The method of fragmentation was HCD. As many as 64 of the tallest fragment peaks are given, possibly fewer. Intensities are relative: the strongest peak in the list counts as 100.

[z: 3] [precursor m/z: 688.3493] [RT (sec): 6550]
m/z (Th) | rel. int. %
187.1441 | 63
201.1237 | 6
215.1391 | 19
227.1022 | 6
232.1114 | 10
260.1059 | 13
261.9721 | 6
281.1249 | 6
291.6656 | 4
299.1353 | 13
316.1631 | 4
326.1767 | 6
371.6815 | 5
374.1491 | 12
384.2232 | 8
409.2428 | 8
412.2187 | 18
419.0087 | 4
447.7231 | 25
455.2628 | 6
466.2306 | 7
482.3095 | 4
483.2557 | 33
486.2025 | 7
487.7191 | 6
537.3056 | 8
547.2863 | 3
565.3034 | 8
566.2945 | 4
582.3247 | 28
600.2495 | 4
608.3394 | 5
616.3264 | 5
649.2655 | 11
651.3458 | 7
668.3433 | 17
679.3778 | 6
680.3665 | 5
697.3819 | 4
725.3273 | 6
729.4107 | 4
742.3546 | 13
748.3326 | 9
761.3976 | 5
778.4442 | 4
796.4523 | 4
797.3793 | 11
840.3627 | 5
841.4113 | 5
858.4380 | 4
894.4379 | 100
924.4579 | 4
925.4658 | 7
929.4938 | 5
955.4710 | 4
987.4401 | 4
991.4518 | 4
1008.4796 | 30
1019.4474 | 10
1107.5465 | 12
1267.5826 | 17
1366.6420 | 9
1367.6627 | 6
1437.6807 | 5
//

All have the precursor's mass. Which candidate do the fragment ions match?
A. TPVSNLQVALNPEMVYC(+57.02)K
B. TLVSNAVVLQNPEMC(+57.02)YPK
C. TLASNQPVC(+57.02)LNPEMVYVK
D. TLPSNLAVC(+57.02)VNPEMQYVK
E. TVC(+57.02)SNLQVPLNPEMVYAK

Option D. b and y ions matched to peaks: 0 for A, 1 for B, 2 for C, 14 for D and 1 for E.

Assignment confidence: firm
Annotated peaks: a2 187.1441, b2 215.1391, internal-PE 227.1022, internal-VC(+57.02)-CO 232.1114, internal-VC(+57.02) 260.1059, internal-PSN-H2O 281.1249, internal-PSN 299.1353, internal-C(+57.02)VN 374.1491, y3 409.2428, internal-LPSN 412.2187, y7++ 447.7231, internal-PSNLA 483.2557, internal-PEMQ 486.2025, y4 537.3056, internal-PSNLAV 582.3247, b6-H2O 608.3394, internal-PEMQY 649.2655, y5 668.3433, b7-H2O 679.3778, b7-NH3 680.3665, b7 697.3819, internal-PEMQYV 748.3326, b8-H2O 778.4442, b8 796.4523, y6 797.3793, y7 894.4379, y8-NH3 991.4518, y8 1008.4796, y9 1107.5465, y10 1267.5826, y11 1366.6420, y12 1437.6807